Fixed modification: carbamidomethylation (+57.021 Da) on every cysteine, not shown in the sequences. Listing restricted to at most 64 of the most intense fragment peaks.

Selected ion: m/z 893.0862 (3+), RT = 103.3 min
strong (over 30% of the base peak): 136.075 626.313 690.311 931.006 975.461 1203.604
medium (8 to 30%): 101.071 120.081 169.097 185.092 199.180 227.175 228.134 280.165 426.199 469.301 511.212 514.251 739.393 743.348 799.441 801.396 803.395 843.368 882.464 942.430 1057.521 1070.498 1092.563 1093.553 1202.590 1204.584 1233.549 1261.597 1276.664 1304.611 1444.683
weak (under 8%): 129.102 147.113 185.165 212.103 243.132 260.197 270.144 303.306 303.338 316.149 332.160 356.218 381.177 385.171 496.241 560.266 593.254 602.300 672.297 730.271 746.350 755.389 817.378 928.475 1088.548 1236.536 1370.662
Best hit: NPDVSGCLVQYPATDGSILPPDSM[Oxidation]K (confident)
Chemical formula: C114H181N29O41S2; Error: -1.6 ppm; Share of listed intensity explained: 42%; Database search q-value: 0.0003; Order not fixed by the main ion series: N1-P2, D3-V4, S5-C7, P12-I18, P21-D22, S23-M24
Fragment ions: 690.311 (y6); 626.313 (y6-CH4SO); 136.075 (immonium Y); 803.395 (y7); 1233.549 (b11); 942.430 (b9); 1070.498 (b10); 843.368 (b8); 1444.683 (y14); 426.199 (b4); 739.393 (y7-CH4SO); 101.071 (immonium Q); 593.254 (y5); 672.297 (y6-H2O); 147.113 (y1); 332.160 (int(YPA)); 385.171 (int(PATD)); 129.102 (y1-H2O); 730.271 (b7); 270.144 (int(PAT)); 381.177 (y3); 212.103 (b2)

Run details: The digestion used trypsin. Peptide fragmentation: HCD.